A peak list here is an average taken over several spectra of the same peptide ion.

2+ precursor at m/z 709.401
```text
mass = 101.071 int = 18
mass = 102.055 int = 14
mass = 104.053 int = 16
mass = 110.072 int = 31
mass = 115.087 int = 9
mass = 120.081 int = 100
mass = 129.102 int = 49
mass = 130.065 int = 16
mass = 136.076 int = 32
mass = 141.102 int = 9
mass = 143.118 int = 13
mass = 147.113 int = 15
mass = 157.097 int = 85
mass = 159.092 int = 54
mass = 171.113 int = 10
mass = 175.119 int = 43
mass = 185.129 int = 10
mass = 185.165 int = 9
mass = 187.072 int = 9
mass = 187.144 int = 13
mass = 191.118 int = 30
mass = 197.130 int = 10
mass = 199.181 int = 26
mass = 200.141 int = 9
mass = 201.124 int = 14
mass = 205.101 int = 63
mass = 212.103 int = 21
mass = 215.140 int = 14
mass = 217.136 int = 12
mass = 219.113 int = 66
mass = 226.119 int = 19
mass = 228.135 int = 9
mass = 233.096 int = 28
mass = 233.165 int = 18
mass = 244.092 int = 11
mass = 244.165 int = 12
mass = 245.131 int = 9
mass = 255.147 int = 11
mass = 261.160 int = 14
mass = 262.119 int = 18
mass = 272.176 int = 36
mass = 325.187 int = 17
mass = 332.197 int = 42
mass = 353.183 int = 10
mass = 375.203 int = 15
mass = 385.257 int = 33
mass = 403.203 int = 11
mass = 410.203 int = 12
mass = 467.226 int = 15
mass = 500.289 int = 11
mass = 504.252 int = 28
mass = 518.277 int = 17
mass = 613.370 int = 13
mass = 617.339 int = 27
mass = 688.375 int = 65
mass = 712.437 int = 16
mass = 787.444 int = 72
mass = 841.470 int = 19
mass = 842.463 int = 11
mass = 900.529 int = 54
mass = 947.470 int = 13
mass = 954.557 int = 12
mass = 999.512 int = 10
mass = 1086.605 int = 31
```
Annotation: 120.08 Imm-F; 143.12 int. VA-CO; 159.09 Imm-W; 171.11 int. VA; 175.12 y(1); 185.13 int. AL; 187.14 int. LT-CO; 191.12 a(2); 197.13 int. LT-H2O; 215.14 int. LT; 219.11 b(2); 233.17 int. FL-CO; 261.16 int. FL; 332.20 b(3); 403.20 y(3); 504.25 y(4); 518.28 b(4); 617.34 y(5); 688.38 y(6); 787.44 y(7); 900.53 y(8); 1086.61 y(9)
Proposed peptide: AFLWLVALTNNR
Confidence in the match: almost certain, 99%
Monoisotopic mass: 1416.7878 Da
Matched intensity: 47%
Bond coverage: 9 of 11
Protein: Lipid A 1-diphosphate synthase (lpxT, P76445)
Protein positions: 51-62

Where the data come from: The biological source of the sample is Escherichia coli. Fragmentation by HCD.